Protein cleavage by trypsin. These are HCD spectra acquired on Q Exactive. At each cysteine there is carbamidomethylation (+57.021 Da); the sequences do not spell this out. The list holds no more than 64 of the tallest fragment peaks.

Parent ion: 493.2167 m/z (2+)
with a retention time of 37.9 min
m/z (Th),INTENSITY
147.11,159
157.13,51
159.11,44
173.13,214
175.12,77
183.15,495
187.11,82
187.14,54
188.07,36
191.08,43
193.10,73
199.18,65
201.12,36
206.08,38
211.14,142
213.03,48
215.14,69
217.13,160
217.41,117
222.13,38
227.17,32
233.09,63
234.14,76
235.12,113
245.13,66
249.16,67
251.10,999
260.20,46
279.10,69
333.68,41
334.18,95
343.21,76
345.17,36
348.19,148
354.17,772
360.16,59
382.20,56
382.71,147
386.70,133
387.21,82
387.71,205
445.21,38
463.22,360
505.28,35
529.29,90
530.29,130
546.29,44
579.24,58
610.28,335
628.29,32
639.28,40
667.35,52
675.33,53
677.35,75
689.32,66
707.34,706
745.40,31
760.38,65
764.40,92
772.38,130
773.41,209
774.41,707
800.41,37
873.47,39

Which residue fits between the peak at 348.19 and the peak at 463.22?
The gap comes to 115.03. The residue that fits is asparagine (N) with deamidation, residue mass 115.03.

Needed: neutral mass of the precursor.
Subtract 1.00728 from the m/z and multiply the result by 2: 984.419 Da.

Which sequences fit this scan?
DYPFN[Deamidated]GSGK
Chance of being right: 0.99

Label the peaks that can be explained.
147.11 = y1, 187.11 = y2-NH3, 217.13 = int. PF-CO, 245.13 = int. PF, 251.10 = a2, 279.10 = b2, 348.19 = y4, 354.17 = y7^2, 360.16 = int. PFN[Deamidated], 445.21 = y5-H2O, 463.22 = y5, 610.28 = y6, 689.32 = y7-H2O, 707.34 = y7

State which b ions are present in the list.
b2.

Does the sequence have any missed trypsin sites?
No.

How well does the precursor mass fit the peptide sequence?
From the calculated m/z, 493.2167, an error of 0.0 ppm follows.